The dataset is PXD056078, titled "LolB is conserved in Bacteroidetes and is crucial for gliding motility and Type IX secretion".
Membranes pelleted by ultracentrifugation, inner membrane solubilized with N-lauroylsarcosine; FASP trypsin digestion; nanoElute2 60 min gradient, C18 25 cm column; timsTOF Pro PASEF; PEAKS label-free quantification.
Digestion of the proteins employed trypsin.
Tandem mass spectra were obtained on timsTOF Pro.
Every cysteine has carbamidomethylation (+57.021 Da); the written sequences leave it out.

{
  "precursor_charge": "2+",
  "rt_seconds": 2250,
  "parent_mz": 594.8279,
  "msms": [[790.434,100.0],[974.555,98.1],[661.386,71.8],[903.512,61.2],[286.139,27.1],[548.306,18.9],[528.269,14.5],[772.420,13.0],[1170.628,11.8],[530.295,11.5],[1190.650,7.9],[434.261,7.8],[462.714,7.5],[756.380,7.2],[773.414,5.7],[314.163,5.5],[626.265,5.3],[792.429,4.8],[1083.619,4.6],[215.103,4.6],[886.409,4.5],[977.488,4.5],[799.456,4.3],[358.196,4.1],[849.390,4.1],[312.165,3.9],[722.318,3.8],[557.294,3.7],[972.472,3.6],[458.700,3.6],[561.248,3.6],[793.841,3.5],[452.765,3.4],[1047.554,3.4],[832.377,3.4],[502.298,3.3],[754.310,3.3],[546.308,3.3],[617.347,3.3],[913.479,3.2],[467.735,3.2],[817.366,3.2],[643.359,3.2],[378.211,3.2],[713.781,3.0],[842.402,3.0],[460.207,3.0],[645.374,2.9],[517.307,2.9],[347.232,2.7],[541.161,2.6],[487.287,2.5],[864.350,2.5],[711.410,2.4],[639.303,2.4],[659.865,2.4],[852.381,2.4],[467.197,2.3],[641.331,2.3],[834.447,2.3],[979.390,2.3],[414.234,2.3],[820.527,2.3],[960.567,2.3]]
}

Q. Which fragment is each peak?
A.
790.434: y7
974.555: y9
661.386: y6
903.512: y8
286.139: b3
548.306: y5
528.269: b5
772.420: y7-H2O
530.295: y5-H2O
434.261: y4
773.414: y7-NH3
215.103: b2
347.232: y3

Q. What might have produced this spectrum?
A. DVALELNSLSK
Certainty: 99%

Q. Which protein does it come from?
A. Aminotransferase (BKM63_03935, A0A1J7CC71), residues 227 to 237; the same sequence is also encoded elsewhere (other genes: 1).

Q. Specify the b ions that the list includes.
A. b2, b3 and b5.

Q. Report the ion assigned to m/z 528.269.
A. m/z 528.269 represents b5, namely the first 5 residues (DVALE), charge 1+.